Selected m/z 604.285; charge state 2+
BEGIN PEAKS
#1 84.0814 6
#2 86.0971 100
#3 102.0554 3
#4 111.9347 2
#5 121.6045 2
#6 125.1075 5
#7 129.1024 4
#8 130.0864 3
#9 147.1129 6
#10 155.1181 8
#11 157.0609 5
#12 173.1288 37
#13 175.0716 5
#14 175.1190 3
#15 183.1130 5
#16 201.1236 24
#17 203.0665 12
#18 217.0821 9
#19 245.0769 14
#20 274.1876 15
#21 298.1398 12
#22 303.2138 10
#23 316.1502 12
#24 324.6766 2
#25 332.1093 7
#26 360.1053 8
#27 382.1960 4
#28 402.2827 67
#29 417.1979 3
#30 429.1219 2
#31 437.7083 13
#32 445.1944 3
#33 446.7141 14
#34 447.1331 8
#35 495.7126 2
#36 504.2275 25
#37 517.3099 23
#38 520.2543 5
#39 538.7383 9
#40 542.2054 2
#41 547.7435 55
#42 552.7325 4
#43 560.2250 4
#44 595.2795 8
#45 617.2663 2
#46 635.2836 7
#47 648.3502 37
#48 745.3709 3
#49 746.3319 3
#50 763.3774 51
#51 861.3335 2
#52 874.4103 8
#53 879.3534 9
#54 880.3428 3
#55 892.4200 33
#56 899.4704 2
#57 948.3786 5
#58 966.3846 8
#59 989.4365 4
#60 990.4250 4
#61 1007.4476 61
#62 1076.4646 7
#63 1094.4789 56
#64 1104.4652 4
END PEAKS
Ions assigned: y1 +K (147.1129); y2 +R (303.2138); y3 +V (402.2827); y4 +D (517.3099); y5 +M (648.3502); y5²⁺ (324.6766); y6 +D (763.3774); y6²⁺ (382.1960); y7 +E (892.4200); y7²⁺ (446.7141); y8 +D (1007.4476); y8²⁺ (504.2275); y9 +S (1094.4789); y9²⁺ (547.7435); b2 +LS (201.1236); b3 +D (316.1502); b4 +E (445.1944); b5 +D (560.2250); y1-H2O (129.1024); y1-NH3 (130.0864); y6-H2O (745.3709); y7-H2O (874.4103); y7-H2O²⁺ (437.7083); y8-H2O (989.4365); y8-NH3 (990.4250); y8-NH3²⁺ (495.7126); y9-H2O (1076.4646); y9-H2O²⁺ (538.7383); b2-H2O (183.1130); b3-H2O (298.1398); b5-H2O (542.2054); a2 (173.1288); a4 (417.1979); precursor-H2O²⁺ (595.2795); int. SD-CO (175.0716); int. SD (203.0665); int. DE-CO (217.0821); int. DE (245.0769); int. SDE (332.1093); int. DED (360.1053); int. SDED (447.1331); immonium K-NH3 (84.0814); immonium L/I (86.0971); immonium E (102.0554)
Interpretation: LSDEDMDVRK
Match probability: 0.99
Other candidates: n/a
Calculated monoisotopic mass: 1206.5551 Da; Matched intensity: 89%; Bonds covered: 9 of 9; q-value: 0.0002; Protein: Outer membrane protein beta-barrel domain-containing protein (PBR_1308, D8DWQ2); Protein's organism: Segatella baroniae; Measured neutral mass: 1206.555 Da

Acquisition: Species sampled: Segatella baroniae B14. Sample conditions: strain: B14; material: cells; medium: M2-B. The digestion used trypsin. Precursors were fragmented using HCD; instrument: Q Exactive HF.